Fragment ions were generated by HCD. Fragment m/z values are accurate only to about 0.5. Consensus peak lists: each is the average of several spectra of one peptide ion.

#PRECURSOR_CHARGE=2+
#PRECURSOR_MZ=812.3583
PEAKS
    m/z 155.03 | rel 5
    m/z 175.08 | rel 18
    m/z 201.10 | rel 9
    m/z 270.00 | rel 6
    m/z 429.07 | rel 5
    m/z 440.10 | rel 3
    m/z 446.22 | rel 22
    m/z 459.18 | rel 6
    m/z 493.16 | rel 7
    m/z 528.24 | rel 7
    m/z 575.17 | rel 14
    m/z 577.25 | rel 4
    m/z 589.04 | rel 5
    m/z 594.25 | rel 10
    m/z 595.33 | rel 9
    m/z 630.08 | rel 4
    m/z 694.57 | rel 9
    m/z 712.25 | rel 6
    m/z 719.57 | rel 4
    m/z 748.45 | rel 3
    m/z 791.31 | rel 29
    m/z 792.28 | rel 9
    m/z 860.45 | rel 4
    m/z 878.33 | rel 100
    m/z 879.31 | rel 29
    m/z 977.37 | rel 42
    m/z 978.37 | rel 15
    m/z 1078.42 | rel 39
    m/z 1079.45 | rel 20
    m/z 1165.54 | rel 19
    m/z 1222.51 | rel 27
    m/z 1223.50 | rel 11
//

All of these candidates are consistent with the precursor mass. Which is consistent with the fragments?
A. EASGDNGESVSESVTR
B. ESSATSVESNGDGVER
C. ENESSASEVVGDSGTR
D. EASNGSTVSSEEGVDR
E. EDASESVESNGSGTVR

Option D. Matching b and y ions: 3 for A, 4 for B, 1 for C, 13 for D and 1 for E.

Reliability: almost certain
Assigned peaks: 175.08 [y1] | 201.10 [b2] | 270.00 [b3-H2O] | 429.07 [y4-NH3] | 446.22 [y4] | 459.18 [b5] | 528.24 [b6-H2O] | 575.17 [y5] | 630.08 [b7-NH3] | 712.25 [y14(2+)] | 791.31 [y7] | 792.28 [y7 M+1] | 860.45 [y8-H2O] | 878.33 [y8] | 879.31 [y8 M+1] | 977.37 [y9] | 978.37 [y9 M+1] | 1078.42 [y10] | 1079.45 [y10 M+1] | 1165.54 [y11] | 1222.51 [y12] | 1223.50 [y12 M+1]